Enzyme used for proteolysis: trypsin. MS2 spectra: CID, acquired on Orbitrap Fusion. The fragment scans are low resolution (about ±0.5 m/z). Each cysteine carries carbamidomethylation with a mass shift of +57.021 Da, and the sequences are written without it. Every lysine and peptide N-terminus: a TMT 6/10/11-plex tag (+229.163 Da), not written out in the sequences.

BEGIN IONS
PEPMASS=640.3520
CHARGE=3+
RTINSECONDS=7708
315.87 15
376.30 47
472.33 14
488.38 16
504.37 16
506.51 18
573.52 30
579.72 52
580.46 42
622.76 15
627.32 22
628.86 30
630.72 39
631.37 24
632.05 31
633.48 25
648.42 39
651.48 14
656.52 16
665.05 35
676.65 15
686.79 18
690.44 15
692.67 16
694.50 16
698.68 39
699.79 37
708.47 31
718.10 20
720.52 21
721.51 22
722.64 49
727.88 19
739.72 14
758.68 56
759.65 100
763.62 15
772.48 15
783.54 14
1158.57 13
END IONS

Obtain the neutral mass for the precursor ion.
The value is 1918.034 Da, the product of (m/z − 1.00728) and 3.

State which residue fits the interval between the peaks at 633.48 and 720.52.
Spacing 87.04 -> serine (S), residue mass 87.03.

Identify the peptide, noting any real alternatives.
FQQSSFGFLGSQK, probability 99%

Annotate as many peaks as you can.
376.30 = y1 | 488.38 = b2-NH3 | 504.37 = y2 | 506.51 = b7++ | 579.72 = b8++ | 627.32 = b9-H2O++ | 631.37 = y4-NH3 | 633.48 = b3 | 648.42 = y4 | 665.05 = b10++ | 720.52 = b4 | 763.62 = b12-H2O++ or y12-NH3++ | 1158.57 = b8